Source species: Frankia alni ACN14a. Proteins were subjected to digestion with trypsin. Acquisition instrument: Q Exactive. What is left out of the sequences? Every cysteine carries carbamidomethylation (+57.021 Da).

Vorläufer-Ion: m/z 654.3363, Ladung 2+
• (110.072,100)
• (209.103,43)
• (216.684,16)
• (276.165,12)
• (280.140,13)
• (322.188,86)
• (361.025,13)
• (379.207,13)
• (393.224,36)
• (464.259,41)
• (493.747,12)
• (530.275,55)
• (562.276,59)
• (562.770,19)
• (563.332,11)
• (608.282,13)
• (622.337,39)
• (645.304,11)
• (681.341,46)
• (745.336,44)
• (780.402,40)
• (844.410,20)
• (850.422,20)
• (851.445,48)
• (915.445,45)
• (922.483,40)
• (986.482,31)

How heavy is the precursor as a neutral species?
1306.658 Da, from (m/z − 1.00728) × 2.

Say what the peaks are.
| m/z | ion |
|---|---|
| 608.282 | y6 |
| 745.336 | y7 +H |
| 844.410 | y8 +V |
| 915.445 | y9 +A |
| 986.482 | y10 +A |
| 493.747 | y10²⁺ |
| 562.276 | y11²⁺ +H |
| 322.188 | b3 +LAH |
| 393.224 | b4 +A |
| 464.259 | b5 +A |
| 563.332 | b6 +V |
| 681.341 | y7-CH4SO |
| 851.445 | y9-CH4SO |
| 922.483 | y10-CH4SO |
| 530.275 | y11-CH4SO²⁺ |
| 622.337 | prec-CH4SO²⁺ |
| 209.103 | int AH |
| 280.140 | int AHA |
| 379.207 | int HAAV |
| 110.072 | immonium H |

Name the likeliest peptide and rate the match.
LAHAAVHAAM[Oxidation]SGR
Match confidence: very strong, 99%

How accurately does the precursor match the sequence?
Referenced to the computed m/z of 654.3355, the error is +1.2 ppm.